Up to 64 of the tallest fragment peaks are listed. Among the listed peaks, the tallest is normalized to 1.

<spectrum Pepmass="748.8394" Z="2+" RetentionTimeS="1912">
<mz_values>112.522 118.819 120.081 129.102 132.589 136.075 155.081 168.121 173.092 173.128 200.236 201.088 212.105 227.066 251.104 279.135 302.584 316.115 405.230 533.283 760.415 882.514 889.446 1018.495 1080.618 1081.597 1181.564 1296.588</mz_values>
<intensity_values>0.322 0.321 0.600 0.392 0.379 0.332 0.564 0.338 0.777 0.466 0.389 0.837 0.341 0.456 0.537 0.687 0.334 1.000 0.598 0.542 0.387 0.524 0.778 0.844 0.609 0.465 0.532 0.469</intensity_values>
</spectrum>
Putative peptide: AEDYEENLQVMR
Posterior probability: 0.99
PTMs: none; Monoisotopic mass: 1495.6613 Da; Bond coverage: 7 of 11; Protein match: Kinesin-like protein KIF23 (KIF23, Q02241); Position in protein: 417-428; Species: Homo sapiens; Residues whose order the peaks leave open: A1-E2, N7-L8, V10-R12
Fragment ions: immonium Y at 136.075, a2 at 173.092, b2 at 201.088, b3 at 316.115, y3 at 405.230, y4 at 533.283, y6 at 760.415, y7 at 889.446, y8 at 1018.495, y9 at 1181.564, y10 at 1296.588

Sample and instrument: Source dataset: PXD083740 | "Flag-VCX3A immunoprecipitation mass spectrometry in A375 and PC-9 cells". Biological source: Homo sapiens. The study identifies proteins associated with VCX3A in the nuclei of A375 melanoma and PC-9 lung adenocarcinoma cells. Cells carrying a doxycycline-inducible 3xFlag-VCX3A construct were grown with or without doxycycline, and the uninduced samples served as matched anti-Flag immunoprecipitation controls. Sample conditions: material: nuclear extract; genotype: doxycycline-inducible 3xFlag-VCX3A; extract: anti-Flag immunoprecipitate. Proteins were subjected to digestion with trypsin. Instrument = Q Exactive HF; fragmentation = HCD.